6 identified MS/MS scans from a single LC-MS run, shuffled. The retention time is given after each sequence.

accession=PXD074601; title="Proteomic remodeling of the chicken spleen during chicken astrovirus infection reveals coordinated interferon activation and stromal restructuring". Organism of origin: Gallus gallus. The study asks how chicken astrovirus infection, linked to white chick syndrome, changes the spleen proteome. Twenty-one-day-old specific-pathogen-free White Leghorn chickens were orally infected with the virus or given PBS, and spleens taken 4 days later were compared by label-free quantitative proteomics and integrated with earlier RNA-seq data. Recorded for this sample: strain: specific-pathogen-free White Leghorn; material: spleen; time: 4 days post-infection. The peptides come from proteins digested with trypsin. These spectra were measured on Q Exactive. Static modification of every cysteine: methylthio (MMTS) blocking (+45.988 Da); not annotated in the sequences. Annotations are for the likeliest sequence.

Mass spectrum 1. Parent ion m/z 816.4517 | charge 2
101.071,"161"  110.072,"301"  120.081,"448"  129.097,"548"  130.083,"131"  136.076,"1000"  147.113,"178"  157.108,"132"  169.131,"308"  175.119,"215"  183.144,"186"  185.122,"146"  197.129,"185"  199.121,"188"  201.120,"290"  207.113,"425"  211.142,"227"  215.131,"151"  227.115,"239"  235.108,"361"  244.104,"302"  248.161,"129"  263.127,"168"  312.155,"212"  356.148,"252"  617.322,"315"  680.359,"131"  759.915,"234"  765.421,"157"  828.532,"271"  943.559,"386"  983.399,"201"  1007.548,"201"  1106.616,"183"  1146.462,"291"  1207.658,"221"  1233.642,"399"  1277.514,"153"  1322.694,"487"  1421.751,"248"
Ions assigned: 175.119 = y_1 | 828.532 = y_7 | 943.559 = y_8 | 1106.616 = y_9 | 1207.658 = y_10 | 1322.694 = y_11 | 1421.751 = y_12 | 759.915 = y_13²⁺ | 211.142 = b_2 | 157.108 = y_1-H2O | 312.155 = internal PVD | 136.076 = Y immonium
Best hit: IPVDTYN[+0.9840]NILTVLR 95%
RT (min): 135.4

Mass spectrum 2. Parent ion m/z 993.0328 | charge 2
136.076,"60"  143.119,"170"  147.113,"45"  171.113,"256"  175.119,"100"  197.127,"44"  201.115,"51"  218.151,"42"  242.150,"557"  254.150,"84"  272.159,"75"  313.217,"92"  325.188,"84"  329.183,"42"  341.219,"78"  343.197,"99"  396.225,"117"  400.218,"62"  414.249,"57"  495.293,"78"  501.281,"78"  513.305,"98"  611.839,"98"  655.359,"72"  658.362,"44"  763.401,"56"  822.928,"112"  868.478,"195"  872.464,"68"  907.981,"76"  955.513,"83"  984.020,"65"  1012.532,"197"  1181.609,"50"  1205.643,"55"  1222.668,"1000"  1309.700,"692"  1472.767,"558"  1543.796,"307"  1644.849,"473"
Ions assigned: 147.113 = y_1 | 218.151 = y_2 | 501.281 = y_4 | 868.478 = y_7 | 955.513 = y_8 | 1012.532 = y_9 | 1222.668 = y_11 | 611.839 = y_11²⁺ | 1309.700 = y_12 | 655.359 = y_12²⁺ | 1472.767 = y_13 | 1543.796 = y_14 | 1644.849 = y_15 | 822.928 = y_15²⁺ | 872.464 = y_16²⁺ | 907.981 = y_17²⁺ | 171.113 = b_2 | 242.150 = b_3 | 341.219 = b_4 | 513.305 = b_6 | 763.401 = b_8 | 1205.643 = y_11-NH3 | 495.293 = b_6-H2O | 658.362 = b_7-H2O | 143.119 = a_2 | 254.150 = internal AVT-H2O | 272.159 = internal AVT | 343.197 = internal AVTA | 136.076 = Y immonium
Best hit: GIAVTAYSPLGSPNRPWAK 99%
RT (min): 96.8

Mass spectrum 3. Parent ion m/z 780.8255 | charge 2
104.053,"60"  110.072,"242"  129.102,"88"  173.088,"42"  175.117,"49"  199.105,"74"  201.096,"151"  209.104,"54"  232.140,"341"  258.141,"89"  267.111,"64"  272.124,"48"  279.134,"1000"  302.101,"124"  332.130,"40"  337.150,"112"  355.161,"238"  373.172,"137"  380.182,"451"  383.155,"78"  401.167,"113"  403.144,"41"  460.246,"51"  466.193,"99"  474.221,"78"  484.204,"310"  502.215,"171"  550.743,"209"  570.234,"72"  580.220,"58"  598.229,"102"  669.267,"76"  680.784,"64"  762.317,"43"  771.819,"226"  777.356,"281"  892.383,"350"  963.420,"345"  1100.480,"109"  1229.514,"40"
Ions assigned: 175.117 = y_1 | 232.140 = y_2 | 777.356 = y_7 | 892.383 = y_8 | 963.420 = y_9 | 1100.480 = y_10 | 550.743 = y_10²⁺ | 1229.514 = y_11 | 680.784 = y_12²⁺ | 332.130 = b_3 | 598.229 = b_5 | 669.267 = b_6 | 580.220 = b_5-H2O | 570.234 = a_5 | 771.819 = parent-H2O²⁺ | 209.104 = internal HA | 267.111 = internal EH | 104.053 = M immonium | 110.072 = H immonium
Best hit: EAMEHAN[+0.9840]GMELDGR 99%
RT (min): 46.1

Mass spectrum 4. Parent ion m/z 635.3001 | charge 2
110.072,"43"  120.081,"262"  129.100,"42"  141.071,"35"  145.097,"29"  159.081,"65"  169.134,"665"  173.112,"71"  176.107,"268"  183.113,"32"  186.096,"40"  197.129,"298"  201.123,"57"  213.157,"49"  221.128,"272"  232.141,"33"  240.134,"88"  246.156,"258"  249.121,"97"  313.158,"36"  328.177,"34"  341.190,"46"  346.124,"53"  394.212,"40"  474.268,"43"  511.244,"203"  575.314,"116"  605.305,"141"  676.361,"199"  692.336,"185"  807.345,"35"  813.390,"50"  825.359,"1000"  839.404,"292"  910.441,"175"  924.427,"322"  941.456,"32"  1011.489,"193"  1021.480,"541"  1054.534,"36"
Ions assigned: 232.141 = y_2 | 474.268 = y_4 | 575.314 = y_5 | 676.361 = y_6 | 825.359 = y_7 | 924.427 = y_8 | 1021.480 = y_9 | 511.244 = y_9²⁺ | 249.121 = b_2 | 807.345 = y_7-H2O | 221.128 = a_2 | 169.134 = internal PV-CO | 197.129 = internal PV | 346.124 = internal PVC | 120.081 = F immonium
Best hit: FTPVCTTELGR 99%
RT (min): 92.2

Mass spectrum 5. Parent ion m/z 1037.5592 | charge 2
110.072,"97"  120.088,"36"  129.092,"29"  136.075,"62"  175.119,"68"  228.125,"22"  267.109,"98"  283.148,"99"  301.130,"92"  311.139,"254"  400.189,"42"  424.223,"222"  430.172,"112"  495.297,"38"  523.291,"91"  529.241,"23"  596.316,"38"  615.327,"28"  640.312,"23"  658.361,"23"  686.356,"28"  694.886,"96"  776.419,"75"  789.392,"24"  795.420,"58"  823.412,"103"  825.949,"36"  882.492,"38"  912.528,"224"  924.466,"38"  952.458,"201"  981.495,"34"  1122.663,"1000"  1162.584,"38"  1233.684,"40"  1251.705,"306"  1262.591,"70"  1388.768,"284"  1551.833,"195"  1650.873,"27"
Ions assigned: 175.119 = y_1 | 912.528 = y_8 | 1122.663 = y_10 | 1251.705 = y_11 | 1388.768 = y_12 | 694.886 = y_12²⁺ | 1551.833 = y_13 | 776.419 = y_13²⁺ | 825.949 = y_14²⁺ | 882.492 = y_15²⁺ | 311.139 = b_2 | 424.223 = b_3 | 523.291 = b_4 | 686.356 = b_5 | 823.412 = b_6 | 952.458 = b_7 | 1162.584 = b_9 | 1233.684 = y_11-H2O | 283.148 = a_2 | 495.297 = a_4 | 658.361 = a_5 | 795.420 = a_6 | 924.466 = a_7 | 267.109 = internal HE | 301.130 = internal YH | 430.172 = internal YHE | 529.241 = internal VYHE | 110.072 = H immonium | 136.075 = Y immonium
Best hit: YFLVYHEPIPTAQLVQR 99%
RT (min): 114.8

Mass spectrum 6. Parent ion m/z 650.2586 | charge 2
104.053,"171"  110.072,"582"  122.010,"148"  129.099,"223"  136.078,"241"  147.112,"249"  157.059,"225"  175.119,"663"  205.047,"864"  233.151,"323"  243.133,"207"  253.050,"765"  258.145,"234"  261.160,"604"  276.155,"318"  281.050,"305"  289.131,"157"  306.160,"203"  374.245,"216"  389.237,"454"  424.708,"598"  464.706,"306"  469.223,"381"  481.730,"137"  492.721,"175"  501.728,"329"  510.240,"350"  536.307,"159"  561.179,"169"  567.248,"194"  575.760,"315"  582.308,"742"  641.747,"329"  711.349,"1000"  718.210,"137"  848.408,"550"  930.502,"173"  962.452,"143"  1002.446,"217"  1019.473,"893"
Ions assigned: 175.119 = y_1 | 306.160 = y_2 | 469.223 = y_3 | 582.308 = y_4 | 711.349 = y_5 | 848.408 = y_6 | 424.708 = y_6²⁺ | 962.452 = y_7 | 481.730 = y_7²⁺ | 1019.473 = y_8 | 510.240 = y_8²⁺ | 575.760 = y_9²⁺ | 718.210 = b_6 | 289.131 = y_2-NH3 | 1002.446 = y_8-NH3 | 501.728 = y_8-NH3²⁺ | 567.248 = y_9-NH3²⁺ | 122.010 = a_1 | 253.050 = a_2 | 641.747 = parent-NH3²⁺ | 243.133 = internal EL | 104.053 = M immonium | 110.072 = H immonium | 136.078 = Y immonium
Best hit: CMGNHELYMR 99%
RT (min): 55.3